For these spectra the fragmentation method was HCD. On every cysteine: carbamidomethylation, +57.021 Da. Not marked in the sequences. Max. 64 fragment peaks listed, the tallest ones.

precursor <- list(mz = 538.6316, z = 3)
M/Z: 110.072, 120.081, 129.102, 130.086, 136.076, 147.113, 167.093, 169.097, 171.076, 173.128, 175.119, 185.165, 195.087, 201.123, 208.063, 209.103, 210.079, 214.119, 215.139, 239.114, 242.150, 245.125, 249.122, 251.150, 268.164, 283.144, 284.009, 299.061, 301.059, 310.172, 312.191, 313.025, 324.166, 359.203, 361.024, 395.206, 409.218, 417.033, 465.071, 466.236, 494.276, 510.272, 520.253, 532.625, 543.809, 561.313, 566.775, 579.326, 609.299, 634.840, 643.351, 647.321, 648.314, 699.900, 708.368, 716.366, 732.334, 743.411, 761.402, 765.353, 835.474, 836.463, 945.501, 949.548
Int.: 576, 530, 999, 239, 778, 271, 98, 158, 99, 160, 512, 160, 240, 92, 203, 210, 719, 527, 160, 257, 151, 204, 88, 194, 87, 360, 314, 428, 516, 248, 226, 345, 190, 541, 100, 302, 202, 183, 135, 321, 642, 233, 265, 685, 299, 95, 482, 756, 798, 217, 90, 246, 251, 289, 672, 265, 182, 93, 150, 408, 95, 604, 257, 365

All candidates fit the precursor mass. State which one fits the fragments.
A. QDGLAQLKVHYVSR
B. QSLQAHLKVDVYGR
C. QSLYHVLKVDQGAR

B (QSLQAHLKVDVYGR). Looking at matched b and y ions, we get 2 for A, 12 for B and 4 for C.

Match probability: 99%
Marked peaks: 609.299 is y5+, 136.076 is Imm-Y, 579.326 is y10++, 532.625 is precursor-H2O+++, 708.368 is y6+, 494.276 is y4+, 836.463 is y7+, 110.072 is Imm-H, 175.119 is y1+, 949.548 is y8+, 395.206 is y3+, 543.809 is y9++, 699.900 is y12++, 648.314 is b6-NH3+, 647.321 is b6-H2O+, 510.272 is b5-H2O+, 634.840 is y11-NH3++, 209.103 is internal AH, 251.150 is internal HL, 324.166 is b6-H2O++, 173.128 is internal SL-CO, 242.150 is internal LQ, 761.402 is b7-NH3+, 743.411 is y13++, 201.123 is internal SL, 643.351 is y11++